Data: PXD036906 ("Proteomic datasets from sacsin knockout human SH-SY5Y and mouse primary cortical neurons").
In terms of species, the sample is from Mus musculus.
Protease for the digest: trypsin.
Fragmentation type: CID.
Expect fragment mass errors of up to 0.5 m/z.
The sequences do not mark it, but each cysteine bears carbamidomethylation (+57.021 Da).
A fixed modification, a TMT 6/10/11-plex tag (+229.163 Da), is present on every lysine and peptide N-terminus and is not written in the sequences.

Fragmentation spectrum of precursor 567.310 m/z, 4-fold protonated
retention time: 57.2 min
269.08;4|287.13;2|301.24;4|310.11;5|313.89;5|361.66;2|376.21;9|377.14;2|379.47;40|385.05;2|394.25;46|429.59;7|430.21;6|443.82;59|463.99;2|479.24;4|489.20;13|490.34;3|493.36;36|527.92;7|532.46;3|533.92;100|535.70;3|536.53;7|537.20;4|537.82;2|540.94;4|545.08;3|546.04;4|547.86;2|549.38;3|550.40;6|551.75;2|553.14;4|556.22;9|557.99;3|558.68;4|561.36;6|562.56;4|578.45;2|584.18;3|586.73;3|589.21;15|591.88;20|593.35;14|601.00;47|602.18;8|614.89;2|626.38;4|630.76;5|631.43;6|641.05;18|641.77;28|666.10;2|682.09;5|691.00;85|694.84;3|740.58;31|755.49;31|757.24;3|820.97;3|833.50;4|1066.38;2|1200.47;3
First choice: YAHWVVSQPPDMHLK
Confidence: 0.99
Next best: none
PTMs: only the fixed ones
Monoisotopic mass: 2265.2134 Da
Explained intensity: 78%
Bonds covered: 9 of 14
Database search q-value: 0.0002
Protein match: Transportin-2 (Tnpo2, Q99LG2)
Taxon: Mus musculus
Order not shown by the fragments: Y1-H3, S7-Q8, P9-D11
Labelled peaks: y1 (376.21), y1 isotope (377.14), y4^2+ (379.47), b4^2+ (394.25), b5^2+ (443.82), y2 (489.20), y2 isotope (490.34), b6^2+ (493.36), y7^2+ (533.92), y12^3+ (556.22), y8-NH3^2+ or y8-H2O^2+ (589.21), b8-H2O^2+ (591.88), b13^3+ (593.35), b8^2+ (601.00), y3 (626.38), y9^2+ (641.77), y10^2+ (691.00), y11^2+ (740.58), b11^2+ (755.49), y4 (757.24), b12^2+ (820.97), y12^2+ (833.50), y7 (1066.38), b8 (1200.47)